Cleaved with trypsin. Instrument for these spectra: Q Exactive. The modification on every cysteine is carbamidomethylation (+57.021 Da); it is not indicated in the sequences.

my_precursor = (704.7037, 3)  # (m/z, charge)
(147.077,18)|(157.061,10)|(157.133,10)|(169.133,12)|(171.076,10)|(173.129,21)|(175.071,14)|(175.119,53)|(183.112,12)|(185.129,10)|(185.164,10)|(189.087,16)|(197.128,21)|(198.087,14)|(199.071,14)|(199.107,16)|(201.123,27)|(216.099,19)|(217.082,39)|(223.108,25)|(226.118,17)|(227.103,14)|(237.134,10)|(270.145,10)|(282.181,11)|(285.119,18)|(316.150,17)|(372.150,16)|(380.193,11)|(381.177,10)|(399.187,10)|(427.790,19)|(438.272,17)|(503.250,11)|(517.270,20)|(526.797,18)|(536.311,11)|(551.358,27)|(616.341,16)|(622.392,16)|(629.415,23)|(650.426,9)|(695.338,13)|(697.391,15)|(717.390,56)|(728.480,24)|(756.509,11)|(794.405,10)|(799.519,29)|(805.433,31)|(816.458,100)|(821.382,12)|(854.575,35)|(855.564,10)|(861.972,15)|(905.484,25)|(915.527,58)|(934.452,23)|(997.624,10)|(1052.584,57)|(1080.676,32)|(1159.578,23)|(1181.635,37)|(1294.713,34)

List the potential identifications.
SSQSLSEVLEHVVTVLNDR
How sure: confident, 99%

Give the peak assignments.
ion	m/z
y1	175.12
y4	517.27
y5	616.34
y6	717.39
y7	816.46
y8	915.53
y9	1052.58
y9++	526.80
y10	1181.64
y11	1294.71
y12++	697.39
y14++	805.43
y15++	861.97
y16++	905.48
b2	175.07
b5	503.25
b2-H2O	157.06
b3-H2O	285.12
b4-H2O	372.15
a2	147.08
internal-SL-CO	173.13
internal-SL-H2O	183.11
internal-SE-CO	189.09
internal-SQ-H2O	198.09
internal-SE-H2O	199.07
internal-SL	201.12
internal-SQ	216.10
internal-SE	217.08
internal-HV	237.13
internal-SEV	316.15
internal-LEH	380.19

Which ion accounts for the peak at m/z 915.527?
m/z 915.527, ion y8, the last 8 residues (VVTVLNDR), charge 1+.